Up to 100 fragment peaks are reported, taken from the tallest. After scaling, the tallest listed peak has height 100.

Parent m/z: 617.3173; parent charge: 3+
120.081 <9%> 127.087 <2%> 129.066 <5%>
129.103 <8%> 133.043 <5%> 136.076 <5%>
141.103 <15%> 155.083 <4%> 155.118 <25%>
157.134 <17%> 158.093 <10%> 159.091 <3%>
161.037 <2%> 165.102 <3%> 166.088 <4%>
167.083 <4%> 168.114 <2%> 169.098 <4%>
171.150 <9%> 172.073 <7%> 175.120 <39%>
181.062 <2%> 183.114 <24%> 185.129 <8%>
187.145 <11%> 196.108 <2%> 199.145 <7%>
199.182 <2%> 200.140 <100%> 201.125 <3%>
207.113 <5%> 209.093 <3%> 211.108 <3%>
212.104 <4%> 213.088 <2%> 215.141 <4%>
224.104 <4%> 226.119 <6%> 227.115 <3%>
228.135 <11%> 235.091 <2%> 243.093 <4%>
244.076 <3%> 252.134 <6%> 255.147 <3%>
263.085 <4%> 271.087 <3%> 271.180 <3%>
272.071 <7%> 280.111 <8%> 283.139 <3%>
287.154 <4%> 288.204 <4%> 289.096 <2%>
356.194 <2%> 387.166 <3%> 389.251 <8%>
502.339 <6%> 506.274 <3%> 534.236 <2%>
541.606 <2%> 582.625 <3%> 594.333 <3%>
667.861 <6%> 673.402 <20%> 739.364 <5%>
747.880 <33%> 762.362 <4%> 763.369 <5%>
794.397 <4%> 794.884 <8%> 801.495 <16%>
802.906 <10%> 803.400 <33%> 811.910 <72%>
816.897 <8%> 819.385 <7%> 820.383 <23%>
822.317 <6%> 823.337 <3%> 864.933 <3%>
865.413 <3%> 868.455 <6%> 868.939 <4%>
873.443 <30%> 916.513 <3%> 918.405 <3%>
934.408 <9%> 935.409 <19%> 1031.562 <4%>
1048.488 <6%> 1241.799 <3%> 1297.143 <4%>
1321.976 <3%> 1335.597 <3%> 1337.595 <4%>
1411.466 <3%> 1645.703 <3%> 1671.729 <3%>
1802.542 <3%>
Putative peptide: NIQC(cam)FRDDKGNLTIR (confidence 99%)
Monoisotopic mass: 1848.9265 Da
Mass error: +1.9 ppm
Bonds covered: 13 of 14
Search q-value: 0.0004
Protein: SHSP domain-containing protein (MGAL_10B077590, A0A8B6E2A5)
Stretches of unproven order: G10-N11
Fragment ions:
m/z 120.081: imm F
m/z 133.043: imm C(cam)
m/z 158.093: y1-NH3
m/z 172.073: int(GN)
m/z 175.120: y1
m/z 187.145: int(LT-CO)
m/z 200.140: a2
m/z 211.108: b2-NH3
m/z 215.141: int(LT)
m/z 228.135: b2
m/z 271.180: y2-NH3
m/z 288.204: y2
m/z 289.096: int(QC(cam))
m/z 356.194: b3
m/z 387.166: int(RDD)
m/z 389.251: y3
m/z 502.339: y4
m/z 534.236: int(FRDD)
m/z 541.606: y13 3+
m/z 594.333: y10 2+
m/z 667.861: y11 2+
m/z 673.402: y6
m/z 739.364: y12-NH3 2+
m/z 747.880: y12 2+
m/z 801.495: y7
m/z 802.906: y13-H2O 2+
m/z 803.400: y13-NH3 2+
m/z 811.910: y13 2+
m/z 819.385: b6
m/z 868.455: y14 2+
m/z 916.513: y8
m/z 934.408: b7
m/z 1031.562: y9

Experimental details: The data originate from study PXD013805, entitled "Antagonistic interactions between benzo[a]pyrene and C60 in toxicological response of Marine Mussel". The specimen is from Mytilus galloprovincialis. Sample conditions: material: digestive gland. Proteins were cut into peptides with trypsin. Instrument = LTQ Orbitrap Velos.